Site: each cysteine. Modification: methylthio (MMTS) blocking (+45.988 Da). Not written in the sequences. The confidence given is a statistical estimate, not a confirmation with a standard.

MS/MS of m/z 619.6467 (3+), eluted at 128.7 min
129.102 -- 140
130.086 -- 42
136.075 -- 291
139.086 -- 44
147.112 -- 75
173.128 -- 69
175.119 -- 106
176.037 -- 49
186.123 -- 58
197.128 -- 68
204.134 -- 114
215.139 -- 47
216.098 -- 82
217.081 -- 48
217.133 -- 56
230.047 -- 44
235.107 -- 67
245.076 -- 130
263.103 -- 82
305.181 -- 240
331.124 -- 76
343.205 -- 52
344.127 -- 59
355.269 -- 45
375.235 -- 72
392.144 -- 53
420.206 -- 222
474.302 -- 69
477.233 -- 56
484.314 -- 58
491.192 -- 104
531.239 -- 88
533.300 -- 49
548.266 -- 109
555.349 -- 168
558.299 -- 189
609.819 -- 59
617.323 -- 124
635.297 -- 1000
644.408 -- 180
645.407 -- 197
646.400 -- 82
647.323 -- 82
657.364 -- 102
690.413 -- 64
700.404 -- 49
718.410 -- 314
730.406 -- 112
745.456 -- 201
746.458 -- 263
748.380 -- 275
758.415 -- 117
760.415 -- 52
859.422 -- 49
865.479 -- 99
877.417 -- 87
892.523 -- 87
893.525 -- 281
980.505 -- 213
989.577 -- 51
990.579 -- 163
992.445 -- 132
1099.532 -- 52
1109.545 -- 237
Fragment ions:
129.10,y1-H2O
130.09,y1-NH3
136.08,imm(Y)
147.11,y1
186.12,y2-H2O
204.13,y2
216.10,int. SQ
217.08,int. DT
235.11,int. AY
245.08,int. DE
263.10,int. FD
305.18,y3
331.12,int. SQD
355.27,b3
392.14,int. FDE
420.21,y4
477.23,int. LEAY
484.31,b4
531.24,y5-NH3
548.27,y5
555.35,b5
635.30,y6
690.41,a6
700.40,b6-H2O
718.41,b6
748.38,y7
865.48,b7
877.42,y8
980.51,b8
992.45,y9
1109.55,b9
Best candidate: KLLEAYFDEISQDTGK (99%)
Modified residues: none; Formula: C83H129N19O29; Mass error: -1.1 ppm; Share of listed intensity explained: 59%; Backbone bonds with an ion: 13 of 15; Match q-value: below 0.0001; Protein: Eukaryotic peptide chain release factor subunit 1 (SUP45, P12385)

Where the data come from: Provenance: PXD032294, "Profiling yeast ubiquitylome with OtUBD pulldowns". The sample comes from Saccharomyces cerevisiae. Sample details: material: whole cell lysate, affinity pulldown eluate; medium: YPD; time: mid-exponential phase. Digestion: trypsin. The instrument used was Q Exactive.